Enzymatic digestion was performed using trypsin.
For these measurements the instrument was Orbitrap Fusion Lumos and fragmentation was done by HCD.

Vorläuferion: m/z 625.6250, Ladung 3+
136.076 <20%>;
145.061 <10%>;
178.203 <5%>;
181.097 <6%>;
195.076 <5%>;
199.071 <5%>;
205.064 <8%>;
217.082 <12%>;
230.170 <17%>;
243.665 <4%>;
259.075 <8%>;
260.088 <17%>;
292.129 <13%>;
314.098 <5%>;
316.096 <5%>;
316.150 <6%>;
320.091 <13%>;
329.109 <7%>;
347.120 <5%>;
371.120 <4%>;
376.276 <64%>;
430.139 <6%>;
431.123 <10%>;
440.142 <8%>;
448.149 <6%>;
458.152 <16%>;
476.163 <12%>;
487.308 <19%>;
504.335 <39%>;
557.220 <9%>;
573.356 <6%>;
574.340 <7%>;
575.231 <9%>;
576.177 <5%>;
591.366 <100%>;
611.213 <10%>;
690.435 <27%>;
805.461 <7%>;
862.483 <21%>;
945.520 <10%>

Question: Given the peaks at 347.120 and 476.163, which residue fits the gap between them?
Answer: The two peaks differ by 129.043; this matches glutamate (E), residue mass 129.043.

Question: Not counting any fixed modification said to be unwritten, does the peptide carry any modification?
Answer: Yes (oxidation on M9 and a TMT 6/10/11-plex tag on K15).

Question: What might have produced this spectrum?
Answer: SGDSEVYQM[+15.9949]GDVSQK[+229.1629], probability 99%

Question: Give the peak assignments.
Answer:
imm Y: 136.076
b2: 145.061
internal SE-H2O: 199.071
internal M[+15.9949]G: 205.064
internal SE: 217.082
whole tag: 230.170
b3: 260.088
internal YQ: 292.129
internal SEV: 316.150
internal M[+15.9949]GD: 320.091
b4-H2O: 329.109
b4: 347.120
y1: 376.276
internal QM[+15.9949]GD: 448.149
b5-H2O: 458.152
b5: 476.163
y2-NH3: 487.308
y2: 504.335
b6-H2O: 557.220
y3-H2O: 573.356
y3-NH3: 574.340
b6: 575.231
y3: 591.366
y4: 690.435
y5: 805.461
y6: 862.483
y7-CH4SO: 945.520

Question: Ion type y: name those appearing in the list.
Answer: y1, y2, y3, y4, y5 and y6.

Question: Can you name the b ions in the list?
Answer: b2, b3, b4, b5 and b6.

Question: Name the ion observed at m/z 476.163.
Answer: Identity of m/z 476.163: b5 - the first 5 residues (SGDSE), charge 1+.